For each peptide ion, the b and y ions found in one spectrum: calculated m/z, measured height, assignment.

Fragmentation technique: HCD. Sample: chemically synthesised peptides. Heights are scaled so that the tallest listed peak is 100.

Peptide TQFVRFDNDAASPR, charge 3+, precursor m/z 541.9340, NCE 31
175.119[2] y1
230.114[23] b2
272.172[2] y2
359.204[6] y3
377.182[2] b3
430.241[14] y4
501.278[12] y5
562.262[2] b9++
574.776[6] y10++
616.305[4] y6
624.310[17] y11++
697.844[100] y12++
730.348[4] y7
761.873[6] y13++
1123.517[2] b9

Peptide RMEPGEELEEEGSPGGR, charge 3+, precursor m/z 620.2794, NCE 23
193.611[15] y4++
232.140[2] y2
237.127[2] y5++
288.149[2] b2
289.162[5] y3
330.159[2] y7++
350.658[4] b6++
386.215[65] y4
394.680[7] y8++
415.179[15] b7++
417.191[36] b3
459.202[6] y9++
471.721[20] b8++
473.247[26] y5
515.744[7] y10++
530.268[100] y6
536.242[37] b9++
571.266[4] b5
600.764[33] b10++
659.311[50] y7
665.285[32] b11++
693.796[15] b12++
700.308[22] b6
721.823[7] y14++
737.312[13] b13++
788.353[53] y8
829.351[72] b7
917.396[27] y9
942.435[44] b8
1030.480[3] y10
1071.478[33] b9
1200.520[11] b10
1473.616[2] b13

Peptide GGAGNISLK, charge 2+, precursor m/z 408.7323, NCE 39
115.050[58] b2
147.113[92] y1
186.087[17] b3
243.109[37] b4
260.197[50] y2
347.229[100] y3
460.313[28] y4
574.356[16] y5
631.377[88] y6
702.414[10] y7

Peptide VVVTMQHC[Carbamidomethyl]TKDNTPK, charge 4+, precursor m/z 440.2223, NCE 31
147.113[11] y1
199.144[37] b2
244.166[39] y2
345.213[4] y3
453.876[10] y11+++
459.256[14] y4
482.232[9] y8++
487.559[29] y12+++
520.582[17] y13+++
528.752[1] b9++
550.761[41] y9++
574.283[10] y5
614.791[15] y10++
680.311[51] y11++
707.334[1] b12++
730.835[100] y12++
780.369[9] y13++
803.426[8] y7
963.456[11] y8
1100.515[8] y9
1228.574[1] y10

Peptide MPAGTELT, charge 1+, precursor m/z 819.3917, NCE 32
229.101[36] b2
233.150[17] y2
300.138[100] b3
357.159[42] b4
458.207[29] b5
587.249[85] b6
688.351[63] y7
700.333[48] b7